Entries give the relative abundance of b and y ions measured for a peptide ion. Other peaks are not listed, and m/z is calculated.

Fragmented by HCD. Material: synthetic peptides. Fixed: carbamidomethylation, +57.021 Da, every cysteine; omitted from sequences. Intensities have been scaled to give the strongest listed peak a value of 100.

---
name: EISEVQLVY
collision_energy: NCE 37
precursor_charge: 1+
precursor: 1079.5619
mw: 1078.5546
mz: [182.081, 243.134, 281.150, 330.166, 459.209, 558.277, 686.336, 799.420]
intensity: [13, 100, 15, 52, 69, 28, 12, 4]
ann: ["y1", "b2", "y2", "b3", "b4", "b5", "b6", "b7"]

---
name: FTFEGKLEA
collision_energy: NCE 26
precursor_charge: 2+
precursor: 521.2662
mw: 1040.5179
mz: [219.098, 249.123, 397.208, 447.732, 517.298, 646.341, 793.409, 823.435, 894.457, 952.477]
intensity: [4, 66, 16, 7, 34, 37, 100, 5, 20, 7]
ann: ["y2", "b2", "y7^2", "y8^2", "y5", "y6", "y7", "b7", "y8", "b8"]

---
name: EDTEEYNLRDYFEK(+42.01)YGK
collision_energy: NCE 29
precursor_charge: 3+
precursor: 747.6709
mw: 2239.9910
mz: [147.113, 204.134, 245.077, 346.124, 367.198, 407.211, 537.303, 624.306, 666.346, 680.848, 737.870, 813.414, 819.402, 883.923, 948.444, 976.477, 998.968, 1056.481, 1091.504]
intensity: [12, 28, 19, 2, 28, 2, 16, 16, 13, 14, 53, 12, 90, 100, 47, 2, 42, 9, 6]
ann: ["y1", "y2", "b2", "b3", "y3", "y6^2", "y4", "y9^2", "y5", "y10^2", "y11^2", "y6", "y12^2", "y13^2", "y14^2", "y7", "y15^2", "y16^2", "y8"]

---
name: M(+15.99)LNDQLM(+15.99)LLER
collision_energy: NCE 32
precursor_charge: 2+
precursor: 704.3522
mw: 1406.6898
mz: [175.119, 261.127, 304.162, 375.170, 417.246, 459.758, 490.197, 517.271, 530.330, 574.292, 618.255, 630.834, 677.365, 731.339, 790.449, 878.375, 918.508, 991.459, 1033.535, 1104.543, 1147.578, 1260.662]
intensity: [53, 92, 63, 29, 55, 2, 20, 1, 63, 3, 11, 6, 67, 6, 57, 2, 36, 1, 59, 1, 100, 12]
ann: ["y1", "b2", "y2", "b3", "y3", "y7^2", "b4", "y8^2", "y4", "y9^2", "b5", "y10^2", "y5", "b6", "y6", "b7", "y7", "b8", "y8", "b9", "y9", "y10"]

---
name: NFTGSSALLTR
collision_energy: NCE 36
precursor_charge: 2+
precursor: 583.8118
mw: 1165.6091
mz: [175.119, 262.119, 276.167, 363.166, 389.251, 502.335, 573.372, 660.404, 747.436, 804.457, 905.505, 1052.573]
intensity: [12, 20, 7, 4, 9, 12, 12, 16, 17, 73, 100, 1]
ann: ["y1", "b2", "y2", "b3", "y3", "y4", "y5", "y6", "y7", "y8", "y9", "y10"]

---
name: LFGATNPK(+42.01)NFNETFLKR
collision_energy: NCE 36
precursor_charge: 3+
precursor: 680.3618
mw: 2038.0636
mz: [175.119, 261.160, 303.214, 318.181, 416.298, 563.366, 664.414, 669.862, 718.388, 793.457, 907.500, 1054.568, 1168.611, 1338.716, 1435.769]
intensity: [32, 19, 7, 16, 15, 14, 25, 5, 100, 17, 39, 42, 69, 15, 52]
ann: ["y1", "b2", "y2", "b3", "y3", "y4", "y5", "y10^2", "y11^2", "y6", "y7", "y8", "y9", "y10", "y11"]

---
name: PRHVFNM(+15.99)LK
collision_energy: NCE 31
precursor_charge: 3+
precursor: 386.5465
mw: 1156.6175
mz: [147.113, 196.114, 245.648, 254.161, 260.197, 319.182, 334.675, 376.204, 391.220, 407.232, 449.721, 452.739, 490.288, 506.263, 521.275, 530.790, 637.357, 668.344, 751.400, 767.412]
intensity: [36, 15, 9, 40, 11, 9, 2, 60, 100, 8, 13, 2, 34, 2, 20, 2, 6, 20, 9, 2]
ann: ["y1", "b3^2", "b4^2", "b2", "y2", "b5^2", "y5^2", "b6^2", "b3", "y3", "b7^2", "y7^2", "b4", "b8^2", "y4", "y8^2", "b5", "y5", "b6", "y6"]

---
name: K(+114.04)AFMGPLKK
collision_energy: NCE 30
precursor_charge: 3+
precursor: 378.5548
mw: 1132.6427
mz: [147.113, 243.176, 271.687, 275.208, 314.182, 337.207, 388.292, 410.741, 446.260, 461.251, 485.345, 542.366, 592.291, 673.407, 820.475, 891.512]
intensity: [19, 23, 23, 31, 25, 10, 12, 7, 10, 50, 40, 100, 10, 49, 18, 14]
ann: ["y1", "y4^2", "y5^2", "y2", "b2", "y6^2", "y3", "y7^2", "y8^2", "b3", "y4", "y5", "b4", "y6", "y7", "y8"]

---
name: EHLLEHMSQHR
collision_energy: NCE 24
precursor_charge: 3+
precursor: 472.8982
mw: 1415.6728
mz: [175.119, 267.109, 329.658, 380.193, 398.188, 440.236, 445.713, 462.709, 519.251, 527.268, 575.793, 622.320, 658.309, 759.378]
intensity: [15, 27, 12, 27, 27, 12, 6, 18, 61, 39, 100, 9, 33, 6]
ann: ["y1", "b2", "y5^2", "b3", "y6^2", "y3", "b7^2", "y7^2", "y8^2", "y4", "y9^2", "b5", "y5", "b6"]

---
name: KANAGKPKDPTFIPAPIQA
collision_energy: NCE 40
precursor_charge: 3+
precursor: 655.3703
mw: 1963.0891
mz: [200.139, 218.114, 314.182, 331.198, 385.219, 398.245, 428.250, 442.241, 455.759, 504.285, 554.809, 570.336, 596.340, 628.343, 667.389, 684.885, 733.412, 768.930, 910.510, 1169.620, 1255.679, 1368.763]
intensity: [16, 92, 21, 5, 24, 5, 26, 24, 11, 11, 16, 74, 8, 89, 16, 100, 21, 37, 29, 11, 11, 8]
ann: ["b2", "y2", "b3", "y3", "b4", "b8^2", "y4", "b5", "b9^2", "b10^2", "b11^2", "b6", "y6", "b12^2", "b7", "b13^2", "b14^2", "b15^2", "b9", "y11", "b12", "b13"]

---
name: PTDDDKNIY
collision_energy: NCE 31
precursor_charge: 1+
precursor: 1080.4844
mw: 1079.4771
mz: [199.108, 314.135, 429.162, 537.303, 544.189, 672.284, 786.326]
intensity: [14, 20, 44, 18, 86, 100, 78]
ann: ["b2", "b3", "b4", "y4", "b5", "b6", "b7"]

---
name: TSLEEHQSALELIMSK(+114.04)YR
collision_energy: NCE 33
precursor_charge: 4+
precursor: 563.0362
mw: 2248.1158
mz: [175.119, 189.087, 334.180, 338.182, 399.700, 431.214, 456.242, 456.707, 492.225, 512.784, 548.767, 580.320, 613.288, 667.352, 669.366, 669.830, 697.315, 798.393, 825.374, 911.477, 983.443, 1024.561, 1096.527, 1153.603, 1225.570, 1338.654]
intensity: [6, 10, 4, 12, 8, 1, 3, 2, 7, 1, 6, 13, 13, 74, 4, 2, 2, 100, 3, 21, 11, 5, 8, 2, 19, 5]
ann: ["y1", "b2", "y4^2", "y2", "y5^2", "b4", "y6^2", "b8^2", "b9^2", "y7^2", "b10^2", "y3", "b11^2", "y4", "y10^2", "b12^2", "b6", "y5", "b7", "y6", "b9", "y7", "b10", "y8", "b11", "b12"]

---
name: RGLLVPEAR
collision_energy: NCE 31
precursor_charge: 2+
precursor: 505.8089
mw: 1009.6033
mz: [175.119, 246.156, 440.298, 472.251, 539.366, 571.320, 684.404, 765.462, 797.488, 836.499, 854.509]
intensity: [20, 100, 4, 8, 26, 4, 5, 80, 4, 9, 18]
ann: ["y1", "y2", "b4", "y4", "b5", "y5", "y6", "b7", "y7", "b8", "y8"]

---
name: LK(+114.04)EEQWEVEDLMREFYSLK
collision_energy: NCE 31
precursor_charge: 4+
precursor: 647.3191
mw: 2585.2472
mz: [147.113, 243.140, 260.197, 307.661, 347.229, 356.229, 371.690, 464.730, 471.756, 485.272, 510.292, 510.594, 537.276, 593.818, 614.314, 615.634, 643.307, 651.332, 715.853, 742.373, 757.362, 765.387, 786.403, 814.055, 825.062, 829.908, 922.948, 928.452, 1057.495]
intensity: [9, 2, 5, 3, 6, 6, 3, 6, 2, 5, 3, 1, 2, 11, 9, 1, 3, 21, 57, 34, 2, 100, 2, 1, 2, 68, 26, 11, 4]
ann: ["y1", "b3^2", "y2", "b4^2", "y3", "b2", "b5^2", "b6^2", "y7^2", "b3", "y4", "y12^3", "y8^2", "y9^2", "b4", "y14^3", "b9^2", "y10^2", "y11^2", "b5", "b11^2", "y12^2", "y6", "b18^3", "y18^3", "y13^2", "y14^2", "b6", "b7"]